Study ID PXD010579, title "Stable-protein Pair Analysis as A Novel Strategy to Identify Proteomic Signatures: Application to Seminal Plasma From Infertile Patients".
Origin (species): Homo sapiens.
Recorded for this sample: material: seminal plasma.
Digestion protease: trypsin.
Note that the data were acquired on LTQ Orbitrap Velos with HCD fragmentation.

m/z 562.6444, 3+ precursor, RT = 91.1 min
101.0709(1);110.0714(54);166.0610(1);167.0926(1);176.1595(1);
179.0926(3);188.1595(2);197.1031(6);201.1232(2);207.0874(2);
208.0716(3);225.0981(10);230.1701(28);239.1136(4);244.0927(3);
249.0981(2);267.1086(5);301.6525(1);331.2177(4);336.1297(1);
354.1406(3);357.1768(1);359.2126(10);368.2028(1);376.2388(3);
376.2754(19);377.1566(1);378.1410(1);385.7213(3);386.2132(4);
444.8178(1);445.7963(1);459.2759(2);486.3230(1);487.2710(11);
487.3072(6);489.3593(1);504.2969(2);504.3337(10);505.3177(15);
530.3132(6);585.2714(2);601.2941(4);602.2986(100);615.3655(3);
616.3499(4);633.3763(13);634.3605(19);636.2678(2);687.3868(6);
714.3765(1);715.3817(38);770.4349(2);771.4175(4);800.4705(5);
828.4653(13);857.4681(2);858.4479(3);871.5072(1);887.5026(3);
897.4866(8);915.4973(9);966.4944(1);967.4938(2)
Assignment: (+229.16)-EQDLLSHEQK(+229.16) via the M+1 peak - highly likely
Elemental formula: C67[13C]8H123N17[15N]2O24; Share of listed intensity explained: 82%; Cleavages seen: 9 of 9; Species: Homo sapiens; Neutral mass: 1684.911 Da (M+1 peak); Order not shown by the fragments: none
Annotated peaks: b3 602.2986, Imm-H 110.0714, b4 715.3817, whole tag 230.1701, y1 376.2754, b5 828.4653, y3 633.3763, b2 487.2710, y2 504.3337, b1 359.2126, int. SH 225.0981, b6 915.4973, b6-H2O 897.4866, int. SH-CO 197.1031, a4 687.3868, y2-NH3 487.3072, int. HE 267.1086, a5 800.4705, a1 331.2177, int. HE-CO 239.1136, y3-NH3 616.3499, a6 887.5026, int. SHE 354.1406, y3-H2O 615.3655, int. QD 244.0927, y4++ 385.7213, a2 459.2759, int. SH-H2O 207.0874, y4 770.4349, y5 857.4681, int. HE-H2O 249.0981, int. LS 201.1232, b3-NH3 585.2714, y2-H2O 486.3230, int. QDL 357.1768, int. SHE-H2O 336.1297, Imm-Q 101.0709